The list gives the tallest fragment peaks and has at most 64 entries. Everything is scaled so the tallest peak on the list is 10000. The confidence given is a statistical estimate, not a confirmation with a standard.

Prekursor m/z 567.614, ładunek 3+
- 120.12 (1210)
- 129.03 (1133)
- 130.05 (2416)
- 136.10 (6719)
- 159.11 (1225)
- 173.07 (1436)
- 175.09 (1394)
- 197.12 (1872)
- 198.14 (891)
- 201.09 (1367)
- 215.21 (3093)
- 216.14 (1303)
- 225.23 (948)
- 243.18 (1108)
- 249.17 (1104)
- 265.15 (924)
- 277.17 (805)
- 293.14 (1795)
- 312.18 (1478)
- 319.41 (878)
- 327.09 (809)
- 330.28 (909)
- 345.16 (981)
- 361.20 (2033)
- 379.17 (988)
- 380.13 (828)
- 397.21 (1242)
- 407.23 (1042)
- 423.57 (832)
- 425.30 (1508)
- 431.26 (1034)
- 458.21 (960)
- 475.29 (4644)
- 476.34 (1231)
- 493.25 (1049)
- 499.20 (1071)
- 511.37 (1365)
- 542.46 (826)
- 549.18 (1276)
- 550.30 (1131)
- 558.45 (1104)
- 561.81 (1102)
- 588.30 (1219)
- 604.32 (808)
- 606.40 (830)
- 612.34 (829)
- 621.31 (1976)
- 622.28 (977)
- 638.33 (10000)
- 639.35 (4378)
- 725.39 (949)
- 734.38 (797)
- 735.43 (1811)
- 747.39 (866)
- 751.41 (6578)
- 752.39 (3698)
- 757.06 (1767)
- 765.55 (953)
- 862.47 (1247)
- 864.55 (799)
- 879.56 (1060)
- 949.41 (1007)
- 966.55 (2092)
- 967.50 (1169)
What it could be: {"ELSLYESQLYNWR": "99%"}
Mods: none
Elemental formula: C78H113N19O24
Explained intensity: 58%
Bonds covered: 10 of 12
Observed mass: 1699.820 Da
Marked peaks:
- 120.12 (1210) [none]
- 129.03 (1133) [none]
- 130.05 (2416) [none]
- 136.10 (6719) [Imm-Y]
- 159.11 (1225) [Imm-W]
- 173.07 (1436) [none]
- 175.09 (1394) [y1+]
- 197.12 (1872) [none]
- 198.14 (891) [none]
- 201.09 (1367) [none]
- 215.21 (3093) [a2+]
- 216.14 (1303) [none]
- 225.23 (948) [none]
- 243.18 (1108) [b2+]
- 249.17 (1104) [none]
- 265.15 (924) [none]
- 277.17 (805) [none]
- 293.14 (1795) [none]
- 312.18 (1478) [b3-H2O+]
- 319.41 (878) [none]
- 327.09 (809) [none]
- 330.28 (909) [b3+]
- 345.16 (981) [none]
- 361.20 (2033) [y2+]
- 379.17 (988) [none]
- 380.13 (828) [none]
- 397.21 (1242) [none]
- 407.23 (1042) [none]
- 423.57 (832) [none]
- 425.30 (1508) [b4-H2O+]
- 431.26 (1034) [none]
- 458.21 (960) [y3-NH3+]
- 475.29 (4644) [y3+]
- 476.34 (1231) [y3+ 13C]
- 493.25 (1049) [none]
- 499.20 (1071) [none]
- 511.37 (1365) [none]
- 542.46 (826) [none]
- 549.18 (1276) [none]
- 550.30 (1131) [none]
- 558.45 (1104) [none]
- 561.81 (1102) [precursor-H2O+++]
- 588.30 (1219) [b5-H2O+]
- 604.32 (808) [none]
- 606.40 (830) [b5+]
- 612.34 (829) [none]
- 621.31 (1976) [none]
- 622.28 (977) [none]
- 638.33 (10000) [y4+]
- 639.35 (4378) [y4+ 13C]
- 725.39 (949) [none]
- 734.38 (797) [y5-NH3+]
- 735.43 (1811) [b6+]
- 747.39 (866) [none]
- 751.41 (6578) [y5+]
- 752.39 (3698) [y5+ 13C]
- 757.06 (1767) [none]
- 765.55 (953) [none]
- 862.47 (1247) [y6-NH3+]
- 864.55 (799) [none]
- 879.56 (1060) [y6+]
- 949.41 (1007) [none]
- 966.55 (2092) [y7+]
- 967.50 (1169) [y7+ 13C]

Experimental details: Protease: trypsin. Which instrument and fragmentation? Orbitrap Fusion and HCD. Low-resolution MS/MS; allow 0.5 m/z on fragment masses.